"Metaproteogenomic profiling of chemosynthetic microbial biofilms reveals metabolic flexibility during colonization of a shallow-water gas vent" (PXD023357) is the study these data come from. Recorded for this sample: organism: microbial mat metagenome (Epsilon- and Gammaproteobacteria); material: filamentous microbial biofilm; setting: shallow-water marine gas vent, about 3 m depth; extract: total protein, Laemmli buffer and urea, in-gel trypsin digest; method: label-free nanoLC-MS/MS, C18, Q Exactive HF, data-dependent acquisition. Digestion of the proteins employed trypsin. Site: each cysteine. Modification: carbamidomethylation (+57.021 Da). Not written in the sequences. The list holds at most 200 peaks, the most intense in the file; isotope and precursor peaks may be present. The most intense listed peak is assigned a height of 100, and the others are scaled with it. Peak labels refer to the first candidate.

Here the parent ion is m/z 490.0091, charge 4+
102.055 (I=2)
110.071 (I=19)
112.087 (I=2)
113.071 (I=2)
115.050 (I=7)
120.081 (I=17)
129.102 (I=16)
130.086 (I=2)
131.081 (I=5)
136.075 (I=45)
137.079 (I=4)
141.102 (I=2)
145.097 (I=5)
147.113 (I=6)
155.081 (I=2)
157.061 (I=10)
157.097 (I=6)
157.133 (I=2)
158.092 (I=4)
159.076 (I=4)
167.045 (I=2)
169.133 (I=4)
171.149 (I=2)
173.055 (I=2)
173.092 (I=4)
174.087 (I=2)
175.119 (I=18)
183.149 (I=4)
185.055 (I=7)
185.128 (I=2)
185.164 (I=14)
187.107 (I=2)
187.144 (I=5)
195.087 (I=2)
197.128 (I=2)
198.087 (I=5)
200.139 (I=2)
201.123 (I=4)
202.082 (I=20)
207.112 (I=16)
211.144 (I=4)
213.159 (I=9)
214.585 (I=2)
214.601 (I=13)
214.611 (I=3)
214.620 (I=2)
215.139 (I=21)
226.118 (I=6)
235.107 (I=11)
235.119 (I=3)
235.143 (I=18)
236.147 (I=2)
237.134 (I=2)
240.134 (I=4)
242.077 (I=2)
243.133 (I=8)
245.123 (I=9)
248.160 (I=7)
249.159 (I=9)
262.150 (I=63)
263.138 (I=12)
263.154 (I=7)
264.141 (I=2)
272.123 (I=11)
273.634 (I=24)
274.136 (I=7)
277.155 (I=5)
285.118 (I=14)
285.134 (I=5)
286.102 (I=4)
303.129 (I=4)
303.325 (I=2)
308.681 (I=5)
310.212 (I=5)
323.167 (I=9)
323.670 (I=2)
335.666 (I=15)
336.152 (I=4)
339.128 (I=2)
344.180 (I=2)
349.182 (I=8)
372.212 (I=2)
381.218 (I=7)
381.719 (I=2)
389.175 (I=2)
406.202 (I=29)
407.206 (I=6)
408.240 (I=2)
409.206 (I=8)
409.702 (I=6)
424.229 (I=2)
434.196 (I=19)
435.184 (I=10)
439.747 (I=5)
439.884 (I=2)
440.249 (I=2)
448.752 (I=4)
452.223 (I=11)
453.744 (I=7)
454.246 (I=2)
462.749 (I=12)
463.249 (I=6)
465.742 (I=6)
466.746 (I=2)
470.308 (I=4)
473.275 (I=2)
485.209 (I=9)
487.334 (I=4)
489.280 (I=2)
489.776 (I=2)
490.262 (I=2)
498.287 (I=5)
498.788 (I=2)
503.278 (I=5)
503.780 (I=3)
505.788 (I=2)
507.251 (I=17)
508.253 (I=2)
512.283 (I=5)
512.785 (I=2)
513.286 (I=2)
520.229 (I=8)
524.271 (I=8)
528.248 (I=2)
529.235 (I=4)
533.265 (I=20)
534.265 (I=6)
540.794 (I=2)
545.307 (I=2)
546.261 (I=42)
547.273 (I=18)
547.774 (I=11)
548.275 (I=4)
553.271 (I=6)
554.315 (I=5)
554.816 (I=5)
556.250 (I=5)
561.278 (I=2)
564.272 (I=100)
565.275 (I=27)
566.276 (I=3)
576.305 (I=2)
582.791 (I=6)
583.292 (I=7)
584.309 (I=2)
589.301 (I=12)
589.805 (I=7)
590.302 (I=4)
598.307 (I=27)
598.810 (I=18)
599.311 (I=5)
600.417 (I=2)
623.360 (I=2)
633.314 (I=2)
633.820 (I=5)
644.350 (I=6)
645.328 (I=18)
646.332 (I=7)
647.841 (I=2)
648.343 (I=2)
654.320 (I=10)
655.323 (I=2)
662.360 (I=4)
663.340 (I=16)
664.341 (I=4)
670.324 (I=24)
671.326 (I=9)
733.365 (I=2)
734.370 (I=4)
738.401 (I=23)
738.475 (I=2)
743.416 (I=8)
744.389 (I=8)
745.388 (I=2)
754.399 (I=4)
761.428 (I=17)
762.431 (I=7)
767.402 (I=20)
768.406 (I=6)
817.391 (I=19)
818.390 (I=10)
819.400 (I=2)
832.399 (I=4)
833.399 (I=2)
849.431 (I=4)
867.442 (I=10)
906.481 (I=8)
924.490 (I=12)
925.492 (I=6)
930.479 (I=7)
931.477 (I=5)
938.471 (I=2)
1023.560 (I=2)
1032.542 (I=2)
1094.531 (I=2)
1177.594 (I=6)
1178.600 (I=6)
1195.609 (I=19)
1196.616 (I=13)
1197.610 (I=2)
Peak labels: 102.055 a1, 110.071 imm(H), 112.087 imm(R-NH3), 129.102 int. VG-CO, 131.081 int. GT-CO, 136.075 imm(Y), 137.079 imm(Y) isotope, 157.097 int. VG, 158.092 y1-NH3, 159.076 int. GT, 173.055 int. GD, 175.119 y1, 183.149 int. PL-CO, 185.164 int. LV-CO, 195.087 int. GH, 211.144 int. PL, 213.159 int. LV, 235.119 int. HP, 235.143 int. VY-CO, 236.147 int. VY-CO isotope, 240.134 b2-H2O, 245.123 y2-NH3, 262.150 y2, 263.138 int. VY, 263.154 y2 isotope, 264.141 int. VY isotope, 272.123 int. VGD, 273.634 y6-H2O²⁺, 274.136 y6-H2O²⁺ isotope, 303.129 int. GTGS, 310.212 int. PLV, 323.167 b6-NH3²⁺, 323.670 b6-NH3²⁺ isotope, 349.182 y3, 372.212 b7-H2O²⁺, 381.218 b7²⁺, 381.719 b7²⁺ isotope, 389.175 y4-NH3, 406.202 y4, 407.206 y4 isotope, 424.229 a4, 435.184 int. YVGD, 452.223 b4, 453.744 b8-H2O²⁺, 454.246 b8-H2O²⁺ isotope, 462.749 b8²⁺, 463.249 b8²⁺ isotope, 473.275 int. PLVY, 503.278 b9-H2O²⁺, 503.780 b9-H2O²⁺ isotope, 507.251 y5, 508.253 y5 isotope, 512.283 b9²⁺, 512.785 b9²⁺ isotope, 513.286 b9²⁺ 2nd isotope, 540.794 b10²⁺, 546.261 y6-H2O, 564.272 y6, 565.275 y6 isotope, 566.276 y6 2nd isotope, 589.301 b11-H2O²⁺, 589.805 b11-H2O²⁺ isotope, 590.302 b11-H2O²⁺ 2nd isotope, 598.307 b11²⁺, 598.810 b11²⁺ isotope, 599.311 b11²⁺ 2nd isotope, 644.350 b6-H2O, 645.328 b6-NH3, 646.332 b6-NH3 isotope, 647.841 b12²⁺, 648.343 b12²⁺ isotope, 662.360 b6, 663.340 y7, 664.341 y7 isotope, 743.416 b7-H2O, 761.428 b7, 762.431 b7 isotope, 767.402 b15-H2O²⁺, 906.481 b8-H2O, 924.490 b8, 925.492 b8 isotope, 1023.560 b9, 1177.594 b11-H2O, 1178.600 b11-H2O isotope, 1195.609 b11, 1196.616 b11 isotope, 1197.610 b11 2nd isotope
Sequences that fit: {"EKGHPLVYVGDVVGTGSSR": "confident, 99%"}
Formula: C85H137N25O28; Monoisotopic mass: 1956.0065 Da; Precursor error: +0.4 ppm; Matched intensity: 58%; Bond coverage: 14 of 18; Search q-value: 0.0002; Order taken from the database: E1-H4, P5-L6